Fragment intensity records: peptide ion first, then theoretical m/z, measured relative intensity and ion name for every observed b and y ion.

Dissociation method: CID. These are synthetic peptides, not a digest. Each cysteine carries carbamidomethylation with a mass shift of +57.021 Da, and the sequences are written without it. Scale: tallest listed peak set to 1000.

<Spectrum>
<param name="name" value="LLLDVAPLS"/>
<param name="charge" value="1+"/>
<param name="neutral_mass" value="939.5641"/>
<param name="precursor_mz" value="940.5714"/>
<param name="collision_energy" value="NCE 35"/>
<Mz>835.5287 827.4873 722.4447 714.4033 625.3920 601.3192 554.3548 486.2922 455.2864 387.2238 316.1867</Mz>
<y>390 20 90 50 1000 20 90 20 60 160 70</y>
<ion>"b8" "y8" "b7" "y7" "b6" "y6" "b5" "y5" "b4" "y4" "y3"</ion>
</Spectrum>

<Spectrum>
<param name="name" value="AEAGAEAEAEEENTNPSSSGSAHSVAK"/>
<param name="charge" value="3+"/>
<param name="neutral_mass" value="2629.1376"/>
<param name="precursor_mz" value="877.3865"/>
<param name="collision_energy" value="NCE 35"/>
<Mz>1516.6034 1402.5604 1301.5128 1242.5233 1228.5917 1215.5363 1207.0048 1187.4698 1180.0177 1151.5070 1115.9884 1114.5487 1113.9545 1058.4272 1051.4670 1017.4960 1015.9485 951.4272 930.4639 929.3847 915.9086 851.3874 843.4319 800.3421 786.8661 756.3999 729.3050 722.3448 699.3784 665.3233 614.7994 612.3464 600.2624 557.7780 541.3093 529.2253 509.2516 465.7356 422.2196 404.2504 400.1827 378.7036 329.1456 272.1241</Mz>
<y>50 40 20 50 20 1000 90 60 740 240 960 190 10 40 920 140 640 670 60 90 400 290 70 100 140 40 140 140 60 80 130 20 100 280 40 120 30 20 20 30 70 10 40 40</y>
<ion>"b15" "b14" "b13" "b26(2+)" "y13" "y25(2+)" "b25(2+)" "b12" "y24(2+)" "y23(2+)" "y22(2+)" "y12" "b23(2+)" "b11" "y21(2+)" "y11" "y20(2+)" "y19(2+)" "y10" "b10" "y18(2+)" "y17(2+)" "y9" "b9" "y16(2+)" "y8" "b8" "y15(2+)" "y7" "y14(2+)" "y13(2+)" "y6" "b7" "y12(2+)" "y5" "b6" "y11(2+)" "y10(2+)" "y9(2+)" "y4" "b5" "y8(2+)" "b4" "b3"</ion>
</Spectrum>

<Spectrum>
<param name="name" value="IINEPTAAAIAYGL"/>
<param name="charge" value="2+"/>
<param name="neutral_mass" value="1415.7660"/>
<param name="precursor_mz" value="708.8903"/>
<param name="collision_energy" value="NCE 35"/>
<Mz>1285.6787 1228.6572 1076.5623 1065.5939 994.5568 947.5197 881.4727 850.4669 810.4356 749.4192 739.3985 678.3821 668.3614 607.3450 536.3079 470.2609 423.2238 352.1867 341.2183</Mz>
<y>80 210 10 590 1000 290 780 10 590 110 390 730 220 610 690 200 540 380 40</y>
<ion>"b13" "b12" "y11" "b11" "b10" "y10" "b9" "y9" "b8" "y8" "b7" "y7" "b6" "y6" "y5" "b4" "y4" "y3" "b3"</ion>
</Spectrum>

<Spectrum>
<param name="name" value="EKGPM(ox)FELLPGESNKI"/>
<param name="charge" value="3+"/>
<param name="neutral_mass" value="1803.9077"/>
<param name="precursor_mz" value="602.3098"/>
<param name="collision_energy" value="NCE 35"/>
<Mz>1061.5336 948.4495 857.4727 838.4398 837.4138 835.3655 774.3923 773.3663 745.8816 744.3887 716.3448 706.3229 697.3552 672.8289 647.3359 623.8375 590.3144 579.7968 559.2545 550.3033 531.2704 485.7820 474.7284 461.2718 429.2400 418.1864 412.2191 374.2398 372.6980 324.1716 315.1663 280.1309 260.1969 258.1448 231.1396</Mz>
<y>270 50 50 180 110 20 40 20 340 810 40 10 30 40 70 20 160 460 230 170 1000 60 120 50 80 20 70 80 940 20 30 10 40 30 10</y>
<ion>"b9" "b8" "y8" "y15(2+)" "b15(2+)" "b7" "y14(2+)" "b14(2+)" "y13(2+)" "y7" "b13(2+)" "b6" "y12(2+)" "b12(2+)" "y6" "y11(2+)" "y5" "b10(2+)" "b5" "y10(2+)" "b9(2+)" "y9(2+)" "b8(2+)" "y4" "y8(2+)" "b7(2+)" "b4" "y3" "y7(2+)" "y6(2+)" "b3" "b5(2+)" "y2" "b2" "y4(2+)"</ion>
</Spectrum>

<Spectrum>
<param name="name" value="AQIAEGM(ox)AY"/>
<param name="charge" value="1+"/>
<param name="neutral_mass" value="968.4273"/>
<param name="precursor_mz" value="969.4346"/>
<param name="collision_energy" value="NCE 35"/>
<Mz>898.3975 788.3607 770.3389 717.3236 657.2549 586.2177 570.2882 513.2667 457.1751 400.1537 384.2242</Mz>
<y>10 1000 460 380 290 150 40 100 40 20 20</y>
<ion>"y8" "b8" "y7" "b7" "y6" "y5" "b6" "b5" "y4" "y3" "b4"</ion>
</Spectrum>

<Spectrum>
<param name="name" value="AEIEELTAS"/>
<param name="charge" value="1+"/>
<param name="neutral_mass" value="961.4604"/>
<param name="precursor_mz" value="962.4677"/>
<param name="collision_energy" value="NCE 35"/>
<Mz>857.4251 786.3880 685.3403 649.3039 572.2562 520.2613 443.2137</Mz>
<y>1000 352 273 11 45 23 23</y>
<ion>"b8" "b7" "b6" "y6" "b5" "y5" "b4"</ion>
</Spectrum>

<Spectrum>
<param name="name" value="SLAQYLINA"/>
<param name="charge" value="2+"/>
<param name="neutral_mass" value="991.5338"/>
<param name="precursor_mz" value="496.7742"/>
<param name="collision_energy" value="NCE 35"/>
<Mz>903.4935 792.4250 789.4505 721.3879 676.3665 593.3293 563.2824 430.2660 400.2191 317.1819 272.1605 204.0979 201.1234</Mz>
<y>250 21 812 21 1000 667 396 854 958 833 42 563 188</y>
<ion>"b8" "y7" "b7" "y6" "b6" "y5" "b5" "y4" "b4" "y3" "b3" "y2" "b2"</ion>
</Spectrum>